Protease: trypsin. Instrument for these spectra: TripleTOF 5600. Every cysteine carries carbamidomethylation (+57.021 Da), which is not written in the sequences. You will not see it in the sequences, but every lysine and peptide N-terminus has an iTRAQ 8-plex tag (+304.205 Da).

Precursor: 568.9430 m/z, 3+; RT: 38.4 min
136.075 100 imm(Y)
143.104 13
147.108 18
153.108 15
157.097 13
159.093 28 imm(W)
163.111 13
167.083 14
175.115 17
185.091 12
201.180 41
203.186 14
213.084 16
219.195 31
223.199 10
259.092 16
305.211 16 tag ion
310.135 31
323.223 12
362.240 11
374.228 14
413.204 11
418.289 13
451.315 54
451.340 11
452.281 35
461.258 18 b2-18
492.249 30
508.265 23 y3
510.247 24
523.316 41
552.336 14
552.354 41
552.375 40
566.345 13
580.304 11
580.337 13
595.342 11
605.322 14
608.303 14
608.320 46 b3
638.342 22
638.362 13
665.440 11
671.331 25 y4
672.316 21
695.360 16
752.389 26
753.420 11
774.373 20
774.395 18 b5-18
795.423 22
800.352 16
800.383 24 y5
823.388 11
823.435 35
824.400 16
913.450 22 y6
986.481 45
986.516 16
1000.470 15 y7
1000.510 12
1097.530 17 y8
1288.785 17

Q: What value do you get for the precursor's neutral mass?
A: 1703.807 Da, obtained as 3 × (m/z − 1.00728).

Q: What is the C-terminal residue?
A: Arginine [R].

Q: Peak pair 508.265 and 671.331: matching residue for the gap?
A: The match is tyrosine (Y): gap 163.066, residue mass 163.063.

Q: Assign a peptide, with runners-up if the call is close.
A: SSEPSLEYWFR (prob. 0.99)

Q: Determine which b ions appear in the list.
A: b3.

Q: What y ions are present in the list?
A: y3, y4, y5, y6, y7 and y8.